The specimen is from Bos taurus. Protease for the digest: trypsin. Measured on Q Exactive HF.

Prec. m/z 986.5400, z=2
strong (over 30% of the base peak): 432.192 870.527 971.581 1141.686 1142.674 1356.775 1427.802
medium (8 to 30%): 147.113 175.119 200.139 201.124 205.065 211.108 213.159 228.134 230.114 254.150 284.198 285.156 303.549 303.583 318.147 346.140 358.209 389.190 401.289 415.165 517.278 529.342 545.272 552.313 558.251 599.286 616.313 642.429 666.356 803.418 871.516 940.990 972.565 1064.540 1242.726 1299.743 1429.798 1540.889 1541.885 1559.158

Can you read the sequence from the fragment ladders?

The precursor's neutral mass is 1971.065 Da, given m/z 986.5400 and charge 2+.

In the y series, reading runs from the C-terminus and begins at water plus a proton (19.018):
y1 175.119: +156.101 = R
y3 401.289: +226.170 = a gap consistent with L/I + L/I
y4 529.342: +128.053 = Q
y5 642.429: +113.087 = L/I
y7 870.527: +228.098 = a gap that may be D + L/I, or E + V, or M + P, or N + N (this step gives no order)
y8 971.581: +101.054 = T
y10 1141.686: +170.105 = a gap that may be A + V, or G + L/I (this step gives no order)
y11 1242.726: +101.040 = T
y12 1299.743: +57.017 = G
y13 1356.775: +57.032 = G
y14 1427.802: +71.027 = A
y15 1540.889: +113.087 = L/I
Last y -> MH+ (whole peptide): 431.18 = an unresolved gap

b series read N-terminus first; origin at a proton (1.007):
b2 228.134: +227.127 = a gap that may be A + R, or L/I + N, or Q + V (this step gives no order)
b3 285.156: +57.022 = G
b4 432.192: +147.036 = M(+15.99)
b5 545.272: +113.080 = L/I
b6 616.313: +71.041 = A

The steps fix <gap 227.127>GM(ox)LAGGT<gap 170.105>T<gap 228.098>LQ<gap 226.170>R, where a mass stands for residues that they leave open. Each L may be isoleucine.

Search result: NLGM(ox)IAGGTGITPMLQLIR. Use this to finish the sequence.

- NL: calculated 227.127, observed 227.127
- GI: calculated 170.106, observed 170.105
- PM: calculated 228.093, observed 228.098
- LI: calculated 226.168, observed 226.170
The whole peptide comes to 1971.065 Da, against 1971.065 measured.

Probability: 99%
Annotated peaks: y13 1356.775; y14 1427.802; b4 432.192; y7 870.527; y8 971.581; y10 1141.686; internal-GM(ox) 205.065; y1 175.119; b2 228.134; internal-LGM(ox) 318.147; y12 1299.743; b3 285.156; y15+i 1541.885; y11 1242.726; b6 616.313; y15 1540.889; a2 200.139; b4-NH3 415.165; y4 529.342; y5 642.429; a5 517.278; b5 545.272; b6-CH4SO 552.313; b6-NH3 599.286; b8-CH4SO 666.356; b2-NH3 211.108; y3 401.289